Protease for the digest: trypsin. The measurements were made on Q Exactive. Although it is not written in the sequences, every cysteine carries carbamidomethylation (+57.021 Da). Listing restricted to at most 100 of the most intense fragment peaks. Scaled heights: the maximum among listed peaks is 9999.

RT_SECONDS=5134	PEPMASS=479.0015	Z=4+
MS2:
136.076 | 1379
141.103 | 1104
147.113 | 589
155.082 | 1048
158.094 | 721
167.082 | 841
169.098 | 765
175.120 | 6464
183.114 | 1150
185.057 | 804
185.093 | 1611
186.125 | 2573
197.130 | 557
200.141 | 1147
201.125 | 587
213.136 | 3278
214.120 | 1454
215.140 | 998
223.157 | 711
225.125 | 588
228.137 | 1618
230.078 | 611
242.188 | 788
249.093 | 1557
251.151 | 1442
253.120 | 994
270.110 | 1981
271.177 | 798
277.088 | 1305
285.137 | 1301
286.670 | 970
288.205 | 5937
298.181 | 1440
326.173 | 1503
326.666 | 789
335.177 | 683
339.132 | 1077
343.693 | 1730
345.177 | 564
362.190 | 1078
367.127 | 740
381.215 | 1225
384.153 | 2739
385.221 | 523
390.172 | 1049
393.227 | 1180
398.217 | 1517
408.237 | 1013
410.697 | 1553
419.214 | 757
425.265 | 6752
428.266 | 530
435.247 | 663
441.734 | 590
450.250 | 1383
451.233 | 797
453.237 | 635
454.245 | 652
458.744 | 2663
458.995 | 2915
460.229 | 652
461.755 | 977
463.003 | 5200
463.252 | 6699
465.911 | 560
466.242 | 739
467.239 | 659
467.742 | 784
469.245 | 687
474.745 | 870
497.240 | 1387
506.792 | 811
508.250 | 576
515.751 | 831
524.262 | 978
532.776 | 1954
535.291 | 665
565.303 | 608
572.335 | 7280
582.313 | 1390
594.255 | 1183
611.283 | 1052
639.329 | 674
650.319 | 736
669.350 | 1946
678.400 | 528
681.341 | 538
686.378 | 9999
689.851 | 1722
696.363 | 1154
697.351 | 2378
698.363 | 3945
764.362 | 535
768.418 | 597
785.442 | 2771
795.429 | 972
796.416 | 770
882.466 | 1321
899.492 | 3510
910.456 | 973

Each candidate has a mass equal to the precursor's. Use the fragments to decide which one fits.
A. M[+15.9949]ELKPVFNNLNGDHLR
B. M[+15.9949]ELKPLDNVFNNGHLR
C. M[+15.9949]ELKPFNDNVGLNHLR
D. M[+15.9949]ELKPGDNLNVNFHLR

Answer: D
Count the b and y ions that match: 8 for A, 8 for B, 9 for C and 17 for D.

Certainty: 0.99
Labelled peaks: 175.120 is y1 | 288.205 is y2 | 425.265 is y3 | 213.136 is y3^2+ | 572.335 is y4 | 286.670 is y4^2+ | 686.378 is y5 | 343.693 is y5^2+ | 785.442 is y6 | 393.227 is y6^2+ | 899.492 is y7 | 450.250 is y7^2+ | 506.792 is y8^2+ | 698.363 is y12^2+ | 465.911 is y12^3+ | 277.088 is b2 | 390.172 is b3 | 158.094 is y1-NH3 | 271.177 is y2-NH3 | 408.237 is y3-NH3 | 669.350 is y5-NH3 | 335.177 is y5-NH3^2+ | 768.418 is y6-NH3 | 882.466 is y7-NH3 | 441.734 is y7-NH3^2+ | 689.851 is y12-NH3^2+ | 326.173 is b3-CH4SO | 249.093 is a2 | 463.003 is parent-CH4SO^4+ | 474.745 is parent-NH3^4+ | 155.082 is internal PG | 186.125 is internal NV-CO | 200.141 is internal NL-CO | 214.120 is internal NV | 223.157 is internal HL-CO | 228.137 is internal NL | 230.078 is internal DN | 242.188 is internal LK | 251.151 is internal HL | 270.110 is internal PGD | 285.137 is internal FH | 384.153 is internal PGDN | 497.240 is internal PGDNL | 611.283 is internal PGDNLN | 463.252 is parent-CH4SO^4+ isotope | 466.242 is y12^3+ isotope